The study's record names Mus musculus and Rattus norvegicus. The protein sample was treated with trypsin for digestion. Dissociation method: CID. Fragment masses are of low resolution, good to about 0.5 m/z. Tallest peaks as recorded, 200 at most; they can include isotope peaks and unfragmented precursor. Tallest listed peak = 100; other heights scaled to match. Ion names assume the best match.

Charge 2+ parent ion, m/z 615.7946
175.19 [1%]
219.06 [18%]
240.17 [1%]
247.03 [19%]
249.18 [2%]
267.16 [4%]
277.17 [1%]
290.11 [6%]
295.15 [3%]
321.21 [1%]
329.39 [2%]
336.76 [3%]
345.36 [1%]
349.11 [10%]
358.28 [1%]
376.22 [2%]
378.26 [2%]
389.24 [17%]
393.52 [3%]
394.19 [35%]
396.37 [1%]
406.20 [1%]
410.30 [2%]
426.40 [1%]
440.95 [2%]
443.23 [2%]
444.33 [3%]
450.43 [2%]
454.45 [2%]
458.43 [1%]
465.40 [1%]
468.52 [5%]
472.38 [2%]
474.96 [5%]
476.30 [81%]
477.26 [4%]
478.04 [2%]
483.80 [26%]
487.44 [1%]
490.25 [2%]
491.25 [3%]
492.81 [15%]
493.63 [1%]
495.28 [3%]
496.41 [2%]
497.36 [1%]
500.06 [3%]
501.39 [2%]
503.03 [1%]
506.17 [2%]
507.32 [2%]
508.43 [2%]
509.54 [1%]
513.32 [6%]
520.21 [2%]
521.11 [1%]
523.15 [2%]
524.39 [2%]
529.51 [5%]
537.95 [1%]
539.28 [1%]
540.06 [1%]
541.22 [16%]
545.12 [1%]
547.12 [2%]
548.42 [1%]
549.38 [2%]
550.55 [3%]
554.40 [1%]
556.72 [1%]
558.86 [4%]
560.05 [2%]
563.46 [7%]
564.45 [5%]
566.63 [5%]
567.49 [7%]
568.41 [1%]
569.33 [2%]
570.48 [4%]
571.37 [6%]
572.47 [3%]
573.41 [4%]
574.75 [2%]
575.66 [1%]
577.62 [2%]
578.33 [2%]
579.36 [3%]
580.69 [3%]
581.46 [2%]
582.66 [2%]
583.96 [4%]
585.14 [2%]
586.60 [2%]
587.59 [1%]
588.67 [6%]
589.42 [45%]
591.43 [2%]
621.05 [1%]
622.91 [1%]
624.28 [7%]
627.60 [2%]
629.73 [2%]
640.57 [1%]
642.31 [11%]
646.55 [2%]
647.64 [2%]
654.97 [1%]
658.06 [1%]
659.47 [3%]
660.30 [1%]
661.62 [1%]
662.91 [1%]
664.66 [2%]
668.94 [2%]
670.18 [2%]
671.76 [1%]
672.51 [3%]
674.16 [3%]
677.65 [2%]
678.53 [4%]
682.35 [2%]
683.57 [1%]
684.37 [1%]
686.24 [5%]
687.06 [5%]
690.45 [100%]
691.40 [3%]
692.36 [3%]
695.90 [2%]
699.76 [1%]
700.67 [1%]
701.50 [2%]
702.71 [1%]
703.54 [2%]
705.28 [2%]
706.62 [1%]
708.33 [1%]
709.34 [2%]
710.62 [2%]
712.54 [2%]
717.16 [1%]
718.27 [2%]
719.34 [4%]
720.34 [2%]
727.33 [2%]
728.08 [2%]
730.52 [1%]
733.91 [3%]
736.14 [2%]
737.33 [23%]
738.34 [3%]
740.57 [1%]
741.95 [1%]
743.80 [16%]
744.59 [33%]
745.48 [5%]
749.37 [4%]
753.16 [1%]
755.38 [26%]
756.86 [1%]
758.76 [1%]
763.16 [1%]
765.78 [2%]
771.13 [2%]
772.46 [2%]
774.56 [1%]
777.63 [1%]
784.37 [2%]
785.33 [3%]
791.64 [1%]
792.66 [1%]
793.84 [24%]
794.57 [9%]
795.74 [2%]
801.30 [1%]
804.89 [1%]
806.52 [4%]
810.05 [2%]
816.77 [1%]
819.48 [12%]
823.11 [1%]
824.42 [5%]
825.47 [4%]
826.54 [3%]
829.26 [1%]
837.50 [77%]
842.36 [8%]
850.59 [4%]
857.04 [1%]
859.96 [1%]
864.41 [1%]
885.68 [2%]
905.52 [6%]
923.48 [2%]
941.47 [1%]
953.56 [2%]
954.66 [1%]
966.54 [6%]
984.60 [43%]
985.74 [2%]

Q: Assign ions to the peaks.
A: a2 at 219.06 | b2 at 247.03 | y2 at 290.11 | y3 at 389.24 | b3 at 394.19 | y4 at 476.30 | y4 iso1 at 477.26 | y8-H2O++ at 483.80 | y8++ at 492.81 | a4 at 513.32 | b4 at 541.22 | y5-H2O at 571.37 | y5 at 589.42 | b5-H2O at 624.28 | b5 at 642.31 | y6-H2O at 672.51 | y6 at 690.45 | y6 iso1 at 691.40 | b6-H2O at 737.33 | b6-H2O iso1 at 738.34 | b6 at 755.38 | y7-H2O at 819.48 | b7-H2O at 824.42 | y7 at 837.50 | b7 at 842.36 | y8-H2O at 966.54 | y8 at 984.60 | y8 iso1 at 985.74

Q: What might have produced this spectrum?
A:
- DMFFTLSVDR (0.99)